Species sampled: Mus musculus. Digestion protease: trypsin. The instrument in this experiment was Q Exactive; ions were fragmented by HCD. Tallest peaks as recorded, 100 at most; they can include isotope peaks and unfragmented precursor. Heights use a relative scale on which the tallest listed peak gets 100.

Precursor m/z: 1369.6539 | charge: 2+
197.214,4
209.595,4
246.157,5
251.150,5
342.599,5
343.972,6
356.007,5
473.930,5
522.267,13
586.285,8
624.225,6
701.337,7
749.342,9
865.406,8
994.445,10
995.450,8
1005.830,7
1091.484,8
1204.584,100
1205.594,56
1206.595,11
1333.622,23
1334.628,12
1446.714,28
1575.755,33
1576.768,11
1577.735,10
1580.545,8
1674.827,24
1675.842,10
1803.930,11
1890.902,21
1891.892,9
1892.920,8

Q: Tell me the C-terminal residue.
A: That is arginine (R).

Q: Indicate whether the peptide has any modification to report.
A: Negative.

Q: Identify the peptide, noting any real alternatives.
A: LEETLDFSEVELEPIEVEDFEAR
Chance of being right: 99%

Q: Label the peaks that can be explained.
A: 246.157 y2, 522.267 y4, 701.337 b6, 865.406 y7, 994.445 y8, 995.450 y8+i, 1204.584 y10, 1205.594 y10+i, 1206.595 y10+2i, 1333.622 y11, 1334.628 y11+i, 1446.714 y12, 1575.755 y13, 1576.768 y13+i, 1674.827 y14, 1675.842 y14+i, 1890.902 y16, 1891.892 y16+i

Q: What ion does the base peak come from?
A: You are looking at y10 at m/z 1204.584, which corresponds to the last 10 residues (PIEVEDFEAR), charge 1+.

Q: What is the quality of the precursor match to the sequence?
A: Referenced to the computed m/z of 1369.6502, the error is +2.7 ppm.

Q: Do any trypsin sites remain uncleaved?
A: The peptide contains none.

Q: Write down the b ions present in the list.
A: b6.